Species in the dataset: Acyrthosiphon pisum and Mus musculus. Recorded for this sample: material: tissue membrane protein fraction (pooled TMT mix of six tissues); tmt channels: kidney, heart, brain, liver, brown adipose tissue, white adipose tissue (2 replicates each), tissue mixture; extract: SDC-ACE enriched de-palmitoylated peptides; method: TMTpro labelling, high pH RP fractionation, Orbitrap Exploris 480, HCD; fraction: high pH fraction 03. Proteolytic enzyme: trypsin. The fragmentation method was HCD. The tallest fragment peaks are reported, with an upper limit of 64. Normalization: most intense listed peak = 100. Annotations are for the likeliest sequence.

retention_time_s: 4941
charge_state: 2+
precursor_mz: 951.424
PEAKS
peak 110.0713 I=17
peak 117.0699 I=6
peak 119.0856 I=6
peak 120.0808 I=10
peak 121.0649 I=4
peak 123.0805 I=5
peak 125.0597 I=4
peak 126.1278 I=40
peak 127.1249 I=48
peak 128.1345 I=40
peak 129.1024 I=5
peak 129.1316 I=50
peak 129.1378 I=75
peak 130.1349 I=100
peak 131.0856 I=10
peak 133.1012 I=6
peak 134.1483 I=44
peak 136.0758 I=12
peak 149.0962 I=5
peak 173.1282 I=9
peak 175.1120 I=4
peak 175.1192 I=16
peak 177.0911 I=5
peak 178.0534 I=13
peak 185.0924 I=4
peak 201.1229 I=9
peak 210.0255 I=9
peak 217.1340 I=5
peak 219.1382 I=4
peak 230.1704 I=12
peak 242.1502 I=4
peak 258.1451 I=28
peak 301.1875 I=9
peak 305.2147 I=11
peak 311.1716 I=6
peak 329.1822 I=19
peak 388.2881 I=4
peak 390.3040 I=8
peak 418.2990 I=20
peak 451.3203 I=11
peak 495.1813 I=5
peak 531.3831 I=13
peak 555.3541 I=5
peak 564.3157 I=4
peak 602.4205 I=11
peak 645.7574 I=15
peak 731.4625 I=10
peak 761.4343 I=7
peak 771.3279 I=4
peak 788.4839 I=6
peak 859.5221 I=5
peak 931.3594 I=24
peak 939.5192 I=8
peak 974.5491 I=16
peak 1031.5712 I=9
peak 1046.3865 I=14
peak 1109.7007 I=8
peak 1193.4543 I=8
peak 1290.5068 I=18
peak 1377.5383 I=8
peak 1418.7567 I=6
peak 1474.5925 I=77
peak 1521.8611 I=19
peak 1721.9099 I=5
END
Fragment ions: imm. F = 120.0808; imm. Y = 136.0758; a_2 = 173.1282; y_1 = 175.1192; b_2 = 201.1229; internal-LGA = 242.1502; b_3 = 258.1451; a_4 = 301.1875; b_4-H2O = 311.1716; b_4 = 329.1822; y_3 = 495.1813; y_9++ = 645.7574; y_5 = 771.3279; y_6 = 931.3594; y_7 = 1046.3865; y_8 = 1193.4543; y_9 = 1290.5068; y_10 = 1377.5383; y_11 = 1474.5925
Hits: {"SLGAVPSPFDC[Carbamidomethyl]YLC[Carbamidomethyl]C[Carbamidomethyl]R": 0.99}
Chemical formula: C81H124N22O25S3
Matched intensity: 29%
Backbone bonds with an ion: 12 of 15
Protein: Cystathionine gamma-lyase (Cth, Q8VCN5)
Location: 241-256
Observed mass: 1900.833 Da
Peptide ends: one end was not made by the enzyme
Stretches of unproven order: S1-L2, Y12-L13